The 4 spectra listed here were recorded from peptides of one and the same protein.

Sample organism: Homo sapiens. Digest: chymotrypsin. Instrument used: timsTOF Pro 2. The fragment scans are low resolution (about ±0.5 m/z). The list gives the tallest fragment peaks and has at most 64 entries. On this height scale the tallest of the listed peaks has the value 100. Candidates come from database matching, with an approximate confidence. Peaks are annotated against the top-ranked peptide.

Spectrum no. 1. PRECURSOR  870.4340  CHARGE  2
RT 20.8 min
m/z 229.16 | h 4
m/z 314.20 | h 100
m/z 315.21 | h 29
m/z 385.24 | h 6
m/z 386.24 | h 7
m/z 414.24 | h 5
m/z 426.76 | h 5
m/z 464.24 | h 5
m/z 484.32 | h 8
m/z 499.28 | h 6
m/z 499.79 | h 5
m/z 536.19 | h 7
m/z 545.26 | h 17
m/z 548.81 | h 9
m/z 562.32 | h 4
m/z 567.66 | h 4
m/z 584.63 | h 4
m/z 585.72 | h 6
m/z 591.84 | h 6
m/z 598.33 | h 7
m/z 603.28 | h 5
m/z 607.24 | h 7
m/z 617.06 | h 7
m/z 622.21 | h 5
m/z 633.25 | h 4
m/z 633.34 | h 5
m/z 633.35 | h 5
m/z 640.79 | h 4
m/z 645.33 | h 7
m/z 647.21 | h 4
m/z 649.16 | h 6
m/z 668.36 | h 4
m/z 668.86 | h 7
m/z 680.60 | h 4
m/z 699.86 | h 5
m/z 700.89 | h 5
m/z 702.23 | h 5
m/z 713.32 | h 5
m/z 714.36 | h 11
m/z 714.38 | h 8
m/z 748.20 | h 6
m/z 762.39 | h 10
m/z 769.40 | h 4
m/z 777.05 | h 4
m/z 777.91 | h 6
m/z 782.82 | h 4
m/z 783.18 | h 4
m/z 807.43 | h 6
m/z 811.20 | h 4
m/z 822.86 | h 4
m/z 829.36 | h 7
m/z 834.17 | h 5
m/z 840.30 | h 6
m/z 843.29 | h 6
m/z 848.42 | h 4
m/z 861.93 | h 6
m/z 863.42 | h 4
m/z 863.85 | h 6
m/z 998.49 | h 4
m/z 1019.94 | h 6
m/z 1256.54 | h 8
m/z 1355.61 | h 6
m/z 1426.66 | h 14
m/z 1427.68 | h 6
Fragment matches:
314.20: y3 +PPT
545.26: y5 +C[+57.0215]A
1256.54: y12
777.91: y15²⁺ +AKV
484.32: b5
548.81: b11²⁺
1426.66: b14 +VC[+57.0215]A
762.39: b15²⁺ +P
229.16: a3
1427.68: b14 isotope
Rank 1: NAAKVPADTEVVC[+57.0215]APPT (near certain)

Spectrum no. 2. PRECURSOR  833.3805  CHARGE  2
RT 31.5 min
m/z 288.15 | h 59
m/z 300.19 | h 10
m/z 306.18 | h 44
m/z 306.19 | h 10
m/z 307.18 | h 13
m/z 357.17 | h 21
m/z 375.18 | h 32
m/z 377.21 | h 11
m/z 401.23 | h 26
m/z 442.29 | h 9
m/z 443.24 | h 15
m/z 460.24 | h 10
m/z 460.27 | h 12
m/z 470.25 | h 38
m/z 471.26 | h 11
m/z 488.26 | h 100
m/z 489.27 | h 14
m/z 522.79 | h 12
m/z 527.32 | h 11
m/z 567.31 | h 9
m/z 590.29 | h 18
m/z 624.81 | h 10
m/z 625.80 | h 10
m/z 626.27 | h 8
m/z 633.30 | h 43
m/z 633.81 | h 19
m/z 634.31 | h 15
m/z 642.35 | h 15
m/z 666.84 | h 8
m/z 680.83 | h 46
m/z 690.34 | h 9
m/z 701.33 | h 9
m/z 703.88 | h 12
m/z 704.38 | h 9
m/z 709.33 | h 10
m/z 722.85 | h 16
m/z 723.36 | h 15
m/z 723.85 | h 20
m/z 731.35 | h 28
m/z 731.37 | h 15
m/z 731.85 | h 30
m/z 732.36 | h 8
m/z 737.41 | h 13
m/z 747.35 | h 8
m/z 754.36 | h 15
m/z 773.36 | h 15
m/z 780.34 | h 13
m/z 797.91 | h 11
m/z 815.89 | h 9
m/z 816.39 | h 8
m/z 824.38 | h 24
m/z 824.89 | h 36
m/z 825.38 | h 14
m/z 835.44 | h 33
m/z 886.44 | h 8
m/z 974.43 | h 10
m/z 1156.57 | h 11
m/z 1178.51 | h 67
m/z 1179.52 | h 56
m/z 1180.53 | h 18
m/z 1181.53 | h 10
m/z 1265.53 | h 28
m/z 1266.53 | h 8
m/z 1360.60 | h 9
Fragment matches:
306.18: y2 +TW
377.21: y3 +A
780.34: y7
1178.51: y11
1265.53: y12 +S
633.30: y12²⁺
754.36: y14²⁺ +EI
288.15: b3 +TGE
401.23: b4 +I
488.26: b5 +S
642.35: b7 +PG
773.36: b8 +M
886.44: b9 +I
1360.60: b14
470.25: b5-H2O
567.31: b6-H2O
460.27: a5
680.83: b14²⁺ or y13-H2O²⁺
824.38: prec-H2O²⁺
471.26: b5-H2O isotope
489.27: b5 isotope
1179.52: y11 isotope
1266.53: y12 isotope
Rank 1: TGEISPGMIKDCGATW (near certain)

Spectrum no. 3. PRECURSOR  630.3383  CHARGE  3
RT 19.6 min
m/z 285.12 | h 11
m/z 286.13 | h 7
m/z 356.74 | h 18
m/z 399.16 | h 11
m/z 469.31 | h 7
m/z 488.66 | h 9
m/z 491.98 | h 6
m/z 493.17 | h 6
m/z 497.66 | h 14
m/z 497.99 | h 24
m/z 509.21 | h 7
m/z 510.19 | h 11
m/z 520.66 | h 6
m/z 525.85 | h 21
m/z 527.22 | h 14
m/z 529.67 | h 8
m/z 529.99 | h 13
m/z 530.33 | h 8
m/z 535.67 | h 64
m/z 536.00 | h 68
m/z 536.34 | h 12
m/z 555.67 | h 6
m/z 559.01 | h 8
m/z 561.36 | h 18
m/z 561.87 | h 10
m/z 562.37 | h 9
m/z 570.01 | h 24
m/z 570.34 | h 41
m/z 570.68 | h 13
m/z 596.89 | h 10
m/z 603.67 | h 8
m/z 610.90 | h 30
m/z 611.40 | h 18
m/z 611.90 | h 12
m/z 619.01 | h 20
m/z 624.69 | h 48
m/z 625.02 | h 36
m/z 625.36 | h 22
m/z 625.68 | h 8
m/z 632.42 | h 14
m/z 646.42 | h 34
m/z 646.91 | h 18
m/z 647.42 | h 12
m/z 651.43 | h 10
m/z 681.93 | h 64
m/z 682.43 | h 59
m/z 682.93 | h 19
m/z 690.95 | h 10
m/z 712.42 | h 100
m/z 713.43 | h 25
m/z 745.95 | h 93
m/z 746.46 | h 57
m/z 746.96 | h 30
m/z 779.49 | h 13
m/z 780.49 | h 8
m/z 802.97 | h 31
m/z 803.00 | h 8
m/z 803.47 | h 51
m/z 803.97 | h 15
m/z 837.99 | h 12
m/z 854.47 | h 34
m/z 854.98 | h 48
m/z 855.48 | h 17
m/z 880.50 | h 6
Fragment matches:
285.12: y2 +CY
399.16: y3 +N
527.22: y4 +Q
712.42: b6
356.74: b6²⁺
469.31: b8²⁺ +PK
525.85: b9²⁺ +I
561.36: b10²⁺ +A
610.90: b11²⁺ +V
646.42: b12²⁺ +A
681.93: b13²⁺ +A
745.95: b14²⁺ +Q
802.97: b15²⁺ +N
536.00: b15³⁺
854.47: b16²⁺ +C
570.34: b16³⁺
509.21: y4-H2O
510.19: y4-NH3
624.69: prec-H2O³⁺
713.43: b6 isotope
Rank 1: ARQKLDPKIAVAAQNCY (near certain)

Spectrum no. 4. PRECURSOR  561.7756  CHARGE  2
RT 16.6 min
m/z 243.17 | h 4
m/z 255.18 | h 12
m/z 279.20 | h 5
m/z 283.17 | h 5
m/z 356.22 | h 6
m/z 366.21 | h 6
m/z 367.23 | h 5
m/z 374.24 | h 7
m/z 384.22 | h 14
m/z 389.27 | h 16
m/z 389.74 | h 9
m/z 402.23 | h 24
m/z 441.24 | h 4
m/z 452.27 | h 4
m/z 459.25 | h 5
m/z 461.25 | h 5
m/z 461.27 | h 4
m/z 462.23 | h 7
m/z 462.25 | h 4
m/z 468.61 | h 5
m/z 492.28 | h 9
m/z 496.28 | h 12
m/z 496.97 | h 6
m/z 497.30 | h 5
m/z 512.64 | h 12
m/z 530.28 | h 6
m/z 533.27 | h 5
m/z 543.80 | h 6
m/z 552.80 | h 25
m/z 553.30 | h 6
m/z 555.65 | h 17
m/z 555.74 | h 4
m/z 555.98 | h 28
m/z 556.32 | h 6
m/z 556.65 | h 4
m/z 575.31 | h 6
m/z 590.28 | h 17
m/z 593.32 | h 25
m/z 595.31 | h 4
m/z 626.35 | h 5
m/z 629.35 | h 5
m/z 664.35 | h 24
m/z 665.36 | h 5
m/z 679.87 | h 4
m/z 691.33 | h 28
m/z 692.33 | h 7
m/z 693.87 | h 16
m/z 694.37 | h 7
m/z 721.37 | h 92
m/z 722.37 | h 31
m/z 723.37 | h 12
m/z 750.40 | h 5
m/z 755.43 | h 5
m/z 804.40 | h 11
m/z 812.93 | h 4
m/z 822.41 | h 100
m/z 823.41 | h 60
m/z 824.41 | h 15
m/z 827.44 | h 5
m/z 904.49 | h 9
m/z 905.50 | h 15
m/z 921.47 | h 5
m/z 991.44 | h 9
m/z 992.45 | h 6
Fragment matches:
389.27: y3 +KEL
492.28: y4 +C
593.32: y5 +T
664.35: y6 +A
721.37: y7 +G
822.41: y8 +T
921.47: y9 +V
461.25: y9²⁺
533.27: y11²⁺ +GS
402.23: b5
459.25: b6 +G
530.28: b7 +A
991.44: b11
243.17: y2-H2O
575.31: y5-H2O
804.40: y8-H2O
904.49: y9-NH3
283.17: b4-H2O
384.22: b5-H2O
441.24: b6-H2O
374.24: a5
552.80: prec-H2O²⁺
665.36: y6 isotope
722.37: y7 isotope
823.41: y8 isotope
992.45: b11 isotope
Rank 1: GGSVTGATCKEL (near certain)

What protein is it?
Triosephosphate isomerase (TPI1, P60174).

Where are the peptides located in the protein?
NAAKVPADTEVVCAPPT (30-46), ARQKLDPKIAVAAQNCY (52-68), TGEISPGMIKDCGATW (76-91), GGSVTGATCKEL (210-221).

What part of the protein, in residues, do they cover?
62 of the 249 residues, or 25%.